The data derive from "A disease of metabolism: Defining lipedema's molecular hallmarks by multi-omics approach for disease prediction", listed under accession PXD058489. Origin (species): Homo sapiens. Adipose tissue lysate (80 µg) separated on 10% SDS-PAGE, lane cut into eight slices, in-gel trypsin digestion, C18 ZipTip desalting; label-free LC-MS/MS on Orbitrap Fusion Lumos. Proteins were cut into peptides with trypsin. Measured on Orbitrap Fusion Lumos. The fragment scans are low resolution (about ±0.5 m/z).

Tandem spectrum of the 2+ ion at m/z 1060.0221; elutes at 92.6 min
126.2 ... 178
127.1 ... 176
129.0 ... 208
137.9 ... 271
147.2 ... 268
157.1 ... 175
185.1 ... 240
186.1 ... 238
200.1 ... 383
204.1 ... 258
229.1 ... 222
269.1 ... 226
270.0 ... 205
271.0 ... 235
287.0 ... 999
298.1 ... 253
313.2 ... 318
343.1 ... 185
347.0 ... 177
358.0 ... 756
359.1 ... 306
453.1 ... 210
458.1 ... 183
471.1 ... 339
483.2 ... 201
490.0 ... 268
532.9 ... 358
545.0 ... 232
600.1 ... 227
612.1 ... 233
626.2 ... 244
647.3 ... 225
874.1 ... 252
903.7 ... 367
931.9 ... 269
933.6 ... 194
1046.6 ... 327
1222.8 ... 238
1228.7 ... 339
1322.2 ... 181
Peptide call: SAQALVEQM[Oxidation]VNEGVNADSIK - 0.90
Modified residues: oxidation on M9; Error: +1.6 ppm; Bonds covered: 8 of 19; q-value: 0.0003; Protein's organism: Homo sapiens; Order not shown by the fragments: S1-Q3, V6-V10, N11-V14, A16-D17, S18-I19
Annotation: 129.0 = y1-H2O+; 147.2 = y1+; 269.1 = b3-H2O+; 287.0 = b3+; 347.0 = y3+; 358.0 = b4+; 453.1 = b5-H2O+; 471.1 = b5+; 532.9 = y5+; 647.3 = y6+; 1046.6 = y10+